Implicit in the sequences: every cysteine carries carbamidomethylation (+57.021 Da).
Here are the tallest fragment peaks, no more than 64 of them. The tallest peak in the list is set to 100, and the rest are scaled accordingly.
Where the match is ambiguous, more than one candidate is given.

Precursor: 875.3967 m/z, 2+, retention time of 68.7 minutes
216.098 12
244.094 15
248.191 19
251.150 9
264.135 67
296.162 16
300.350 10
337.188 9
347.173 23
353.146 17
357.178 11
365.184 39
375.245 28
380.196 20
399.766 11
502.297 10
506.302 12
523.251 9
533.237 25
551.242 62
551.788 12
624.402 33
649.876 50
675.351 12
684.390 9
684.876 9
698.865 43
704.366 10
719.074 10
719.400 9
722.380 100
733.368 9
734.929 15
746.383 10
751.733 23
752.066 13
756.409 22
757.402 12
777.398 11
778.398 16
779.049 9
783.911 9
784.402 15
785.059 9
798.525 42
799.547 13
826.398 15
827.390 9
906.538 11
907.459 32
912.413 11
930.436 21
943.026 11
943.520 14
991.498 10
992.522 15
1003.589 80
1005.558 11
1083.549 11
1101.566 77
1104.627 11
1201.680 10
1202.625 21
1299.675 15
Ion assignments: 248.191: y2, 296.162: PPT internal, 353.146: b4-H3PO4, 380.196: PPGQ internal, 502.297: y10-H3PO4²⁺, 551.242: b6-H3PO4, 624.402: y6-H3PO4, 649.876: y13-H3PO4²⁺, 698.865: y13²⁺, 704.366: y6-H2O, 722.380: y6, 733.368: y14-H3PO4²⁺, 906.538: y9-H3PO4, 907.459: y8, 930.436: b10-H3PO4, 1003.589: y10-H3PO4, 1083.549: y10-H2O, 1101.566: y10, 1201.680: y12-H3PO4, 1202.625: y11, 1299.675: y12
Possible peptides:
#1 GES[+79.9663]PPTPPGQPPIS[+79.9663]PK[+4.0251] (99%)
Monoisotopic mass: 1748.7725 Da
Error: +3.6 ppm
Matched intensity: 50%
Bond coverage: 7 of 15
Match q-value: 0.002
Protein's organism: Homo sapiens
Residues whose order the peaks leave open: G1-S3, G9-Q10, P11-S14, P15-K16

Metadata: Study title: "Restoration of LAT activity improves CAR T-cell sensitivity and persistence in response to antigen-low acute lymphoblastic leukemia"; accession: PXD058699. The sample is from Homo sapiens. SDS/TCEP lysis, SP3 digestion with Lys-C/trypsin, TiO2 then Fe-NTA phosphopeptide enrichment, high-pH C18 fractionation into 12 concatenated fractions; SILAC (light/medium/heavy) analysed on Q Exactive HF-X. Conditions of this sample: strain: Jurkat (CD22BBz CAR clone) co-incubated with NALM6; material: cells; time: 15 min co-incubation; extract: phosphopeptides (TiO2 and Fe-NTA enrichment); fraction: high pH fraction 11. Enzymatic digestion was performed using trypsin. Data were collected with HCD fragmentation on Q Exactive HF-X.